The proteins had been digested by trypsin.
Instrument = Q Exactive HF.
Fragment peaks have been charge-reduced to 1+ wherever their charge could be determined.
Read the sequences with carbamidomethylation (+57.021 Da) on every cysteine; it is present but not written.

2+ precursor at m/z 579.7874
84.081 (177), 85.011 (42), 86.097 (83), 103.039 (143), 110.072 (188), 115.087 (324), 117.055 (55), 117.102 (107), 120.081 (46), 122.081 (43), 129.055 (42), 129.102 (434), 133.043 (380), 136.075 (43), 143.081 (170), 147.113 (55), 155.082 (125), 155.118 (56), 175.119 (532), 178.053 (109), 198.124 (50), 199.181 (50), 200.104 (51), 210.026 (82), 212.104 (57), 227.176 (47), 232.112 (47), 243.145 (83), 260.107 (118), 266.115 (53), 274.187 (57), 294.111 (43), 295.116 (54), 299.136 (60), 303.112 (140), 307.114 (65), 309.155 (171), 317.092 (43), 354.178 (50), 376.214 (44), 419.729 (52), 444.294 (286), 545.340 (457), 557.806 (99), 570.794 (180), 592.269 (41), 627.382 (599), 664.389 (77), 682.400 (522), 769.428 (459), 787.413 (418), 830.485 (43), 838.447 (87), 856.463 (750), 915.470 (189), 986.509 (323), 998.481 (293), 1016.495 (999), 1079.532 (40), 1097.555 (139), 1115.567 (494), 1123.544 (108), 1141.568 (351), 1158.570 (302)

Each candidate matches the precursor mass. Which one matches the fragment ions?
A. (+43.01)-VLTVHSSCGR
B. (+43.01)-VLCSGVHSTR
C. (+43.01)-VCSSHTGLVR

Which one? C, (+43.01)-VCSSHTGLVR. b and y ions that find a matching peak: 3 for A, 3 for B and 10 for C.

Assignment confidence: probable, 90%
Fragment annotation: y1 +R (175.119); y2 +V (274.187); y4 +GL (444.294); y5 +T (545.340); y6 +H (682.400); y7 +S (769.428); y8 +S (856.463); y9 +C (1016.495); b1 +(+43.01)-V (143.081); b2 +C (303.112); y6-H2O (664.389); y7-H2O++ (376.214); y8-H2O (838.447); y8-H2O++ (419.729); y9-H2O (998.481); a1 (115.087); precursor (1158.570); imm. L/I (86.097); imm. H (110.072); imm. C(cam) (133.043)